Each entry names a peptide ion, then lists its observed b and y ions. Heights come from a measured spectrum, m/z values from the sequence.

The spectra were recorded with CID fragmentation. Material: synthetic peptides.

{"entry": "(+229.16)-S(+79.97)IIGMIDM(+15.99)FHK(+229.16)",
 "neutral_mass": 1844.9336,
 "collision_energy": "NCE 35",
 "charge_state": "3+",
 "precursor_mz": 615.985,
 "MZ": [257.171,330.705,376.276,397.169,404.223,461.736,510.253,513.335,518.278,583.799,623.337,660.403,668.851,680.358,725.393,735.840,811.399,1039.510],
 "int": [5,3,11,2,3,2,1,14,2,100,3,5,2,1,3,2,2,1],
 "label": ["y2++","y3++","y1","b1","y4++","y5++","b2","y2","y6++","y7++","b3","y3","y9++","b4","y10++","b10++","b5","b7"]}

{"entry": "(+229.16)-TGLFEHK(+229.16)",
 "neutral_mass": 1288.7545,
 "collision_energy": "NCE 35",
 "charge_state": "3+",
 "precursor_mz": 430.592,
 "MZ": [257.171,321.692,331.218,376.276,388.239,395.226,457.750,480.279,501.323,513.335,642.377,648.392,777.434],
 "int": [85,8,2,100,6,9,57,2,57,61,8,45,63],
 "label": ["y2++","y3++","b1","y1","b2","y4++","b6++","y6++","b3","y2","y3","b4","b5"]}

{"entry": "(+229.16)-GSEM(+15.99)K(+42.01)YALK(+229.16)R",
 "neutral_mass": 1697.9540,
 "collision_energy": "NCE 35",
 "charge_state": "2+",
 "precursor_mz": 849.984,
 "MZ": [287.192,374.224,440.284,503.266,532.377,584.299,598.855,645.461,650.302,663.376,706.892,716.498,762.928,820.407,879.561,983.471,1049.667,1054.508,1167.592,1196.702,1325.745,1412.777,1524.850],
 "int": [4,4,1,29,9,2,12,9,3,1,6,14,19,100,12,7,8,7,4,9,3,2,17],
 "label": ["b1","b2","y5++","b3","y2","b8++","y7++","y3","b4","y8++","y9++","y4","b9++","b5","y5","b6","y6","b7","b8","y7","y8","y9","b9"]}

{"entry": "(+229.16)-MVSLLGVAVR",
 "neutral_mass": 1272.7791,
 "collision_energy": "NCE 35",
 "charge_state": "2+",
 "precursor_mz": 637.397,
 "MZ": [274.187,345.224,361.211,407.761,444.293,460.279,501.314,547.311,614.398,660.395,727.482,773.479,814.515,830.501,913.583,929.569,1000.606,1099.675],
 "int": [3,6,76,1,4,39,32,35,25,58,20,46,88,100,95,48,58,24],
 "label": ["y2","y3","b1","y8++","y4","b2","y5","b3","y6","b4","y7","b5","y8","b6","y9","b7","b8","b9"]}